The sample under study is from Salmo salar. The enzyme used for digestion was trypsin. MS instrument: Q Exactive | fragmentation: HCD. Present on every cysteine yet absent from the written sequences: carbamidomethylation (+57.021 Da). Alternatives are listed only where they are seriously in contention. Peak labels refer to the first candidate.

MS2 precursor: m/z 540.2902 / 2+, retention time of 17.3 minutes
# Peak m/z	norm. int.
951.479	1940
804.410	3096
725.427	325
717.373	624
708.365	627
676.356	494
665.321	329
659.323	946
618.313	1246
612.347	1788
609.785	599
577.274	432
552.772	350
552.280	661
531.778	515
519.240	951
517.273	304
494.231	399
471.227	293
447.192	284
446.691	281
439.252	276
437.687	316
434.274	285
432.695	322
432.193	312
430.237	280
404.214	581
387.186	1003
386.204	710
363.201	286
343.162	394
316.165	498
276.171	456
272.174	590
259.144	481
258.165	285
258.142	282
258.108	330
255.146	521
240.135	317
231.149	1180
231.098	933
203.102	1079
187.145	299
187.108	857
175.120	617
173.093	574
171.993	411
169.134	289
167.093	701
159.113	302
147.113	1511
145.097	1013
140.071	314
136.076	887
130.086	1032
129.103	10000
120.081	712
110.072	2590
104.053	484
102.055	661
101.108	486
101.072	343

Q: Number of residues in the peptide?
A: 9 residues.

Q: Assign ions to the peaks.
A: 147.11 = y1 +K, 404.21 = y3 +QE, 519.24 = y4 +D, 618.31 = y5 +V, 717.37 = y6 +V, 951.48 = y8 +FS, 276.17 = b2 +KF, 363.20 = b3 +S, 676.36 = b6 +VVD, 804.41 = b7 +Q, 129.10 = y1-H2O, 130.09 = y1-NH3, 258.14 = y2-H2O, 386.20 = y3-H2O, 387.19 = y3-NH3, 258.17 = b2-H2O, 259.14 = b2-NH3, 101.11 = a1, 531.78 = p-NH3++, 343.16 = int VDQ, 101.07 = immonium Q, 102.06 = immonium E, 120.08 = immonium F

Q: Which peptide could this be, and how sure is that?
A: KFSVVDQEK, probability 0.99